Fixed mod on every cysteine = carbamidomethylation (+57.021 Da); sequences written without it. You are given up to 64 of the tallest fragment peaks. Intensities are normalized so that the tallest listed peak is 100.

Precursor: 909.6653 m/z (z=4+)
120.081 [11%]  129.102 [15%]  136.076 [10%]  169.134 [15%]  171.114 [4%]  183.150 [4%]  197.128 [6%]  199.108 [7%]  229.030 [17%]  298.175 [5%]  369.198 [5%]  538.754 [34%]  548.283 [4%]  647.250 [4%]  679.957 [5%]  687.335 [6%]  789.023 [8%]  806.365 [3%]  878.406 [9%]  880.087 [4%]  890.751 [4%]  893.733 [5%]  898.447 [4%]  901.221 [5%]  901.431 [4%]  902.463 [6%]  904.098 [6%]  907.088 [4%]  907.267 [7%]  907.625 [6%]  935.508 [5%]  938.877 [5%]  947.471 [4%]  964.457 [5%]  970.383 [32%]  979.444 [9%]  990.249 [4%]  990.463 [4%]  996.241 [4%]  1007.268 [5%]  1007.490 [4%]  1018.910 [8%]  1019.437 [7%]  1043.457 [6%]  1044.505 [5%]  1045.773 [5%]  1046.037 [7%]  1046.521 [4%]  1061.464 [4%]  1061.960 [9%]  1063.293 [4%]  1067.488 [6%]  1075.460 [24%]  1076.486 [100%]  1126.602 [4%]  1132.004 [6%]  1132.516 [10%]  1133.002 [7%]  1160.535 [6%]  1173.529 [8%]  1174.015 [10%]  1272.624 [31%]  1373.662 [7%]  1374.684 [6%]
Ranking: {"KAAADLM[Oxidation]TYCDAHACEDPLITPVPTSENPFRE": "90%"}
PTMs: oxidation on M7
Calculated mass: 3634.6378 Da
Precursor mass error: -1.6 ppm
Matched intensity: 62%
Cleavages seen: 9 of 31
Protein: Guanine nucleotide-binding protein G(I)/G(S)/G(O) subunit gamma-3 (GNG3, P63215)
Position in protein: 36-67
Organism: Homo sapiens
Stretches of unproven order: K1-D17, P22-V23, S26-N28, P29-E32
Marked peaks:
m/z 1076.486: y9
m/z 538.754: y9 2+
m/z 970.383: b17 2+
m/z 1272.624: y11
m/z 1075.460: b19 2+
m/z 169.134: int. PV-CO
m/z 120.081: F immonium
m/z 1174.015: b21-NH3 2+
m/z 1132.516: b20 2+ M+1
m/z 136.076: Y immonium
m/z 979.444: y8
m/z 878.406: y7
m/z 1018.910: b18 2+
m/z 1173.529: b21-H2O 2+
m/z 199.108: int. TP
m/z 1373.662: y12
m/z 687.335: y12 2+
m/z 197.128: int. PV
m/z 1132.004: b20 2+
m/z 298.175: int. TPV
m/z 964.457: b9-NH3
m/z 548.283: y4
m/z 647.250: b17 3+
m/z 171.114: int. TP-CO

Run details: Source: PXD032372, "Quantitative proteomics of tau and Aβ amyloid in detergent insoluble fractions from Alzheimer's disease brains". The sample was prepared from Homo sapiens. Conditions of this sample: material: frontal cortex; clinical group: Alzheimer's disease. Digestion enzyme: Lys-N. Spectra were recorded on Orbitrap Eclipse using HCD fragmentation.